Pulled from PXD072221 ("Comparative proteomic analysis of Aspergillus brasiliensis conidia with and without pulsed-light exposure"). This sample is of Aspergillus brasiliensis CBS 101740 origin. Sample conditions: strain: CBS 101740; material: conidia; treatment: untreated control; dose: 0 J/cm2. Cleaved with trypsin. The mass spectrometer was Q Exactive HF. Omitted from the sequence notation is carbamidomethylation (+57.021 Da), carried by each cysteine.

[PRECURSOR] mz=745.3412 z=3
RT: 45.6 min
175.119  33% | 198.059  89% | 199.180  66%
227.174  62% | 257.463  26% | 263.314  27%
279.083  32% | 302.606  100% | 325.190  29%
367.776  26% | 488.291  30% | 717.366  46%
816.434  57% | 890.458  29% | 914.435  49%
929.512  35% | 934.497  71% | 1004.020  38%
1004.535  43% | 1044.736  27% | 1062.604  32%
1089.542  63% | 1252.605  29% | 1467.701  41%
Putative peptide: M(+15.99)MQGFGVNTYCLVNDKGQR, 0.60; or MM(+15.99)QGFGVNTYCLVNDKGQR, 0.40
Protein: Catalase (ASPBRDRAFT_35995, A0A1L9UYS1) | Protein's organism: Aspergillus brasiliensis
Annotated peaks, assuming the first: y9+ at 1089.542, y7+ at 816.434, y16++ at 914.435, y6+ at 717.366, y12+ at 1467.701, y8+ at 929.512, y1+ at 175.119, b2+ at 279.083, y4+ at 488.291, y10+ at 1252.605